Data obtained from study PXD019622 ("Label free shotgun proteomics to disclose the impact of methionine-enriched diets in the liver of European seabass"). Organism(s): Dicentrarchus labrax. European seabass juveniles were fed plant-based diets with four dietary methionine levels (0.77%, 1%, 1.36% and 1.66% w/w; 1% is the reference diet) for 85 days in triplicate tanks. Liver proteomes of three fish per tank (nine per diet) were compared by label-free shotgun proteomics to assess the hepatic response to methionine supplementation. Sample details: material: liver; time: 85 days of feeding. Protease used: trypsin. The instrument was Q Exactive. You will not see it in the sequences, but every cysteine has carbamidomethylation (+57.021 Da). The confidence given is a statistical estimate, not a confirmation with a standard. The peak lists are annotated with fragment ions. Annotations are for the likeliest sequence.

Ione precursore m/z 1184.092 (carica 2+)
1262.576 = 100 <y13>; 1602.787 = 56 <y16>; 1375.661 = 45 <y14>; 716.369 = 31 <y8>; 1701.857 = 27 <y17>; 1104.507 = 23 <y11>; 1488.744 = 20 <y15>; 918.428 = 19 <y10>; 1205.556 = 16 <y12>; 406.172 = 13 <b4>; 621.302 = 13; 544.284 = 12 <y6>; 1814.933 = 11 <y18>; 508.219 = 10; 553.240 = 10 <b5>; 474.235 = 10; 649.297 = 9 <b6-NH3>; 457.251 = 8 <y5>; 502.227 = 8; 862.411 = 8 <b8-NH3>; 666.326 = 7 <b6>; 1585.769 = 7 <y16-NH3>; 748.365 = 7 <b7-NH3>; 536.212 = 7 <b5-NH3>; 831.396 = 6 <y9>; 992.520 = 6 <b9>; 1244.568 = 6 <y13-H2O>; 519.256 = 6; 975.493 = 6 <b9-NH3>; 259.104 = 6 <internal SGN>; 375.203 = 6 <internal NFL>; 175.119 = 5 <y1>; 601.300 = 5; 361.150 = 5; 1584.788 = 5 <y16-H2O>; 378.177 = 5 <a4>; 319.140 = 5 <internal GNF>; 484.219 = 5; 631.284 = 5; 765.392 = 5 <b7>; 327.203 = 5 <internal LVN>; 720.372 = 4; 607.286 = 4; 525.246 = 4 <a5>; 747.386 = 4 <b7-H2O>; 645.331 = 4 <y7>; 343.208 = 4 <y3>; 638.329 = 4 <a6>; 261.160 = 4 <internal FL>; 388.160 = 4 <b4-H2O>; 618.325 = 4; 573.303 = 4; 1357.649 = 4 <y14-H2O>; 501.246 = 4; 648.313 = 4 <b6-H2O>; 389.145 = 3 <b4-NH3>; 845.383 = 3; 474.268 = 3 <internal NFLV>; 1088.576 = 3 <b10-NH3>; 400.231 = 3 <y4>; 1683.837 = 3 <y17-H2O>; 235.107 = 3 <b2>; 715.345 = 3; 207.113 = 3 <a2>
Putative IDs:
* FSGNFLVNLLGTWSDATSGGPAR: near certain
PTMs: none
Elemental formula: C106H159N29O33
Calculated mass: 2366.1655 Da
Explained intensity: 86%
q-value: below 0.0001
From protein: Protein transport protein SEC61 subunit alpha (SEC61AL1, E6ZFV4)
Organism: Dicentrarchus labrax
Neutral mass: 2366.169 Da